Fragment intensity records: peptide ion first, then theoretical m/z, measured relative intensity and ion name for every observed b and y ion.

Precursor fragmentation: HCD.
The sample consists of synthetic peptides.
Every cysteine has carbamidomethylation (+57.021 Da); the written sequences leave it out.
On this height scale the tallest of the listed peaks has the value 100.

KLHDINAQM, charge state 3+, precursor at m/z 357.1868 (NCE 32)
150.058 100 y1
247.640 9 b4(2+)
304.182 13 b5(2+)
361.203 25 b6(2+)
379.245 14 b3
396.722 32 b7(2+)
494.272 42 b4
607.356 25 b5
721.399 28 b6
792.436 10 b7

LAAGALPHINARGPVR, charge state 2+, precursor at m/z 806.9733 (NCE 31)
175.119 92 y1
185.128 19 b2
313.187 28 b4
384.224 65 b5
428.262 38 y4
497.308 20 b6
558.823 100 y10(2+)
615.365 22 y11(2+)
650.883 9 y12(2+)
679.394 13 y13(2+)
714.913 27 y14(2+)
731.420 16 b8
750.431 28 y15(2+)
769.443 14 y7
844.504 8 b9
1116.638 59 y10
1185.685 13 b12
1438.828 23 b15

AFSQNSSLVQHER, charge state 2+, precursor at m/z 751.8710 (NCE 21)
175.119 9 y1
219.113 11 b2
304.162 12 y2
306.145 4 b3
434.203 4 b4
441.220 24 y3
535.273 2 y9(2+)
548.246 8 b5
569.279 40 y4
599.302 14 y10(2+)
635.278 6 b6
642.818 100 y11(2+)
668.347 24 y5
716.352 10 y12(2+)
781.432 12 y6
835.394 5 b8
868.464 19 y7
934.463 9 b9
955.496 21 y8
1062.521 5 b10
1069.538 23 y9
1197.597 3 y10
1199.580 8 b11
1284.629 6 y11
1328.623 6 b12